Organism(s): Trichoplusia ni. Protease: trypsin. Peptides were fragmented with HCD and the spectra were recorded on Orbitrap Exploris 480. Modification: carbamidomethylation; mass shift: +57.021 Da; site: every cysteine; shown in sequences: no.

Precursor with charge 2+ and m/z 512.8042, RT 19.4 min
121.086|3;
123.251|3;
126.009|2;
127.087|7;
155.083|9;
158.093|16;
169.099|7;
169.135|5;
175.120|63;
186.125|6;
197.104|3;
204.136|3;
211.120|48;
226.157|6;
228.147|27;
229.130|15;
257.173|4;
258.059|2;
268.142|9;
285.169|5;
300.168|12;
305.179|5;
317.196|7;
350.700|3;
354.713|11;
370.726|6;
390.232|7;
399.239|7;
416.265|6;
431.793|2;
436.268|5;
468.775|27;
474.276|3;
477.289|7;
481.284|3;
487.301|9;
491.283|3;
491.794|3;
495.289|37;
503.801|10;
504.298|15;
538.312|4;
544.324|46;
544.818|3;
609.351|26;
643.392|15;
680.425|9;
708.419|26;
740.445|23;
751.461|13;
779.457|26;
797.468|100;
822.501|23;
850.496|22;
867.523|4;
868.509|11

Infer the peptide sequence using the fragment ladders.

The precursor sits at m/z 512.8042 with charge 2+, so the neutral mass is 1023.594 Da.

In the y series, reading runs from the C-terminus and begins at water plus a proton (19.018):
y1 175.120: +156.102 = R
y3 317.196: +142.076 = a gap consistent with A + A
y4 416.265: +99.069 = V
y5 487.301: +71.036 = A
y6 544.324: +57.023 = G
y7 643.392: +99.068 = V
y8 740.445: +97.053 = P
y9 797.468: +57.023 = G
Delta (MH+ - last y): 227.13 = a gap that could be A + R, or L/I + N, or Q + V

Take a proton (1.007) as the start and read the b series from the N-terminus:
b2 228.147: +227.140 = a gap that could be A + R, or L/I + N, or Q + V
b3 285.169: +57.022 = G
b? 538.312: +253.143 = a gap that could be P + R
b? 609.351: +71.039 = A
b? 708.419: +99.068 = V
b? 779.457: +71.038 = A
b? 850.496: +71.039 = A
Beyond the last b ion, up to the whole peptide (MH+, less water): 156.09 = R

These singly charged ions give only part of the sequence: <227.140>GPVGAVAAR.

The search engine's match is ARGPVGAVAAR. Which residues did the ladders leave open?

Gap 227.140 -> AR (227.138)
The peptide's calculated mass is 1023.594 Da.

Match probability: 0.99
Fragment assignments:
127.087,GP-CO internal
155.083,GP internal
158.093,y1-NH3
175.120,y1
211.120,b2-NH3
228.147,b2
229.130,y2-NH3
257.173,a3
268.142,b3-NH3
285.169,b3
300.168,y3-NH3
305.179,b7++
317.196,y3
354.713,b8++
370.726,y8++
390.232,b9++
399.239,y9++
416.265,y4
468.775,y10-NH3++
477.289,y10++
487.301,y5
503.801,prec-H2O++
504.298,prec-NH3++
538.312,b6
544.324,y6
609.351,b7
643.392,y7
680.425,a8
708.419,b8
740.445,y8
751.461,a9
779.457,b9
797.468,y9
822.501,a10
850.496,b10